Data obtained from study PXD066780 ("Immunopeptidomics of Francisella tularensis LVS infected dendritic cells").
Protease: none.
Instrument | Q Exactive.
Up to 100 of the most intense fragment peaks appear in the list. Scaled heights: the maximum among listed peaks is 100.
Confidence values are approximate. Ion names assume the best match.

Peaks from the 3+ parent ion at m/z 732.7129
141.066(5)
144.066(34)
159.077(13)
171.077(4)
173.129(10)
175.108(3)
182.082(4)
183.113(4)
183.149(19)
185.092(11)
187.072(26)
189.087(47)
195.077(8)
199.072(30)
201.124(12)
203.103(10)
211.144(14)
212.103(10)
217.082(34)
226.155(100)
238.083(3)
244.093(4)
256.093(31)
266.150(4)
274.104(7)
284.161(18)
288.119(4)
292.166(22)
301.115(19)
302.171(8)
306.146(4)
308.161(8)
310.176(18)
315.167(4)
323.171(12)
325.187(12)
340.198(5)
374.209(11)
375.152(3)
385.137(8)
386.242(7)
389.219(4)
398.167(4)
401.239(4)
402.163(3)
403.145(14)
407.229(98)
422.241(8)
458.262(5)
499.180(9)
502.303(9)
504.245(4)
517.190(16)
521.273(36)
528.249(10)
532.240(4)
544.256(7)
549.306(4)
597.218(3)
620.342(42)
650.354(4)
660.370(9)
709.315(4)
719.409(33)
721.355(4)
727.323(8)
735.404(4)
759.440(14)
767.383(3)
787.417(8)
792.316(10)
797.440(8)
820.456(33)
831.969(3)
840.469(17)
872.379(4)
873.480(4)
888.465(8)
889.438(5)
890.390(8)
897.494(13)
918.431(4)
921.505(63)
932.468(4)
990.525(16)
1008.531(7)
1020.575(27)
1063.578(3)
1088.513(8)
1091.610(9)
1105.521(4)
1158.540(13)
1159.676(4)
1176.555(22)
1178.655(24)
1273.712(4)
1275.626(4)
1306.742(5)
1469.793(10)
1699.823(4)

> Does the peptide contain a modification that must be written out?
Modifications to report: none.

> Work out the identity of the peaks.
141.07: int TG-H2O, 159.08: int TG, 173.13: int VT-CO, 175.11: int TT-CO, 182.08: y1, 183.11: int VT-H2O, 183.15: int PI-CO, 185.09: int TT-H2O, 187.07: int GE, 189.09: a2, 199.07: b2-H2O, 201.12: int VT, 203.10: int TT, 211.14: int PI, 212.10: int NP, 217.08: b2, 226.16: int PK, 244.09: int EN, 256.09: b3-H2O, 274.10: b3, 284.16: int VTT-H2O, 288.12: int TGE, 292.17: y2-H2O, 301.12: int GEN, 302.17: int VTT, 310.18: y2, 325.19: int NPI, 340.20: int NPK, 374.21: int PIY, 375.15: a4, 385.14: b4-H2O, 386.24: int KSAV, 389.22: y3-H2O, 398.17: int GENP, 401.24: int VTTV, 402.16: int TGEN, 403.15: b4, 407.23: y3, 499.18: b5-H2O, 502.30: int PIYK, 504.25: y4-NH3, 517.19: b5, 521.27: y4, 544.26: b10-H2O++, 597.22: b6-NH3, 620.34: y5, 660.37: int PIYKSA, 709.32: b7-H2O, 719.41: y6, 727.32: b7, 735.40: y13++, 820.46: y7, 840.47: y15++, 872.38: b8-H2O, 890.39: b8, 897.49: y16++, 921.51: y8, 990.53: y18++, 1020.58: y9, 1091.61: y10, 1105.52: b10, 1158.54: b11-H2O, 1176.56: b11, 1275.63: b12, 1306.74: y12, 1469.79: y13

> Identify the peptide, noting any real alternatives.
DTGENPIYKSAVTTVVNPKY (0.99)

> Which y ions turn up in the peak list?
y1, y2, y3, y4, y5, y6, y7, y8, y9, y10, y12, y13, y15, y16 and y18.

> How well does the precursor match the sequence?
theoretical_mz=732.7109; error=+2.7 ppm.

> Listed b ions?
b2, b3, b4, b5, b7, b8, b10, b11 and b12.

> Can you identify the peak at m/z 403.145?
At m/z 403.145 the ion is b4, which denotes the first 4 residues (DTGE), charge 1+.